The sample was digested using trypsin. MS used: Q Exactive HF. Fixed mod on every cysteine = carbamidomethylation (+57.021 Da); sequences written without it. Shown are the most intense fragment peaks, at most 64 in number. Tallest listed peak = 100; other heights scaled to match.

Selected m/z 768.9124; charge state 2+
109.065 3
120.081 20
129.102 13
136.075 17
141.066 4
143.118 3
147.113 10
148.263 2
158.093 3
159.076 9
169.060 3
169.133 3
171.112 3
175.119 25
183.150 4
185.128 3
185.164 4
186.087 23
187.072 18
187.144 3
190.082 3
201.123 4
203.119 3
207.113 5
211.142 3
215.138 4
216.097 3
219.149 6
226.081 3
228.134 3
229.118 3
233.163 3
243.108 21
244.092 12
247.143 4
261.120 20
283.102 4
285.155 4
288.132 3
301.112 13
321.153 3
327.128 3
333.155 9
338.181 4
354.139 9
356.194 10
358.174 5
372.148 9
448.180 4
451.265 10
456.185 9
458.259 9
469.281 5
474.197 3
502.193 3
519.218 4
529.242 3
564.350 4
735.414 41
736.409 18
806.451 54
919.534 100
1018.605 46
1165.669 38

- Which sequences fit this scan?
  ADGQFVLAGNILYR (very strong)

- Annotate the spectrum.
  imm. F: 120.081
imm. Y: 136.075
y1-NH3: 158.093
a2: 159.076
b2-H2O: 169.060
y1: 175.119
internal LA: 185.128
internal GQ: 186.087
b2: 187.072
a3: 216.097
internal FV-CO: 219.149
b3-H2O: 226.081
internal NI: 228.134
internal AGN: 243.108
b3: 244.092
internal FV: 247.143
internal GNI: 285.155
internal DGQ: 301.112
y2-NH3: 321.153
internal GQF: 333.155
y2: 338.181
b4-H2O: 354.139
internal LAGN: 356.194
b4: 372.148
internal DGQF: 448.180
y3: 451.265
b5-NH3: 502.193
b5: 519.218
y4: 564.350
y6: 735.414
y7: 806.451
y8: 919.534
y9: 1018.605
y10: 1165.669